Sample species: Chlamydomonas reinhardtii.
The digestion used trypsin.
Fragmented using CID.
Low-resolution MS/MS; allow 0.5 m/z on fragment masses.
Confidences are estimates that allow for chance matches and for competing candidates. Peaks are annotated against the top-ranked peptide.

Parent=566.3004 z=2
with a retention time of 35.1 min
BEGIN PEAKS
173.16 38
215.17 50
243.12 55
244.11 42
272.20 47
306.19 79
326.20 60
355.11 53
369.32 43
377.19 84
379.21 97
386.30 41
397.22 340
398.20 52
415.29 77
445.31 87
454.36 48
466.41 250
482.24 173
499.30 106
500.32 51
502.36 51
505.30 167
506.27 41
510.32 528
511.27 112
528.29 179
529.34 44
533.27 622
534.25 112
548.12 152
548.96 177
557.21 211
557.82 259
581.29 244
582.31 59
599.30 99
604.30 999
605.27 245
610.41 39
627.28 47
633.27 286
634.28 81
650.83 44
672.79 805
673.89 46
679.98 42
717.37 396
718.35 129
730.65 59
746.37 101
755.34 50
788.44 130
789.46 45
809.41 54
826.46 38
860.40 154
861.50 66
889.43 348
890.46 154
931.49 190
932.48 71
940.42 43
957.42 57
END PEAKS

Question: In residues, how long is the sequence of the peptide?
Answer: A total of 10 residues.

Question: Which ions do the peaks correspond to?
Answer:
306.19,y(2)+
377.19,y(3)+
505.30,y(4)+
633.27,y(5)+
746.37,y(6)+
860.40,y(7)+
931.49,y(8)+
466.41,y(8)++
272.20,b(3)+
386.30,b(4)+
499.30,b(5)+
627.28,b(6)+
755.34,b(7)+
826.46,b(8)+
957.42,b(9)+
369.32,b(4)-NH3+
482.24,b(5)-NH3+
610.41,b(6)-NH3+
809.41,b(8)-NH3+
940.42,b(9)-NH3+
173.16,a(2)+
599.30,a(6)+
557.21,prec-H2O++
506.27,y(4)+ isotope
634.28,y(5)+ isotope
861.50,y(7)+ isotope
932.48,y(8)+ isotope

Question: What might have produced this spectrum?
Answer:
* SLANLQQAMR (99%)

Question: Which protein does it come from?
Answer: Pyruvate kinase (CHLRE_06g280950v5, A0A2K3DPM5), residues 70 to 79.

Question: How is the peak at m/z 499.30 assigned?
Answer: The peak at m/z 499.30 comes from b(5)+, that is, the first 5 residues (SLANL), charge 1+.

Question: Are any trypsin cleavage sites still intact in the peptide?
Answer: No missed sites.

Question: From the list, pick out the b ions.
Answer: b3, b4, b5, b6, b7, b8 and b9.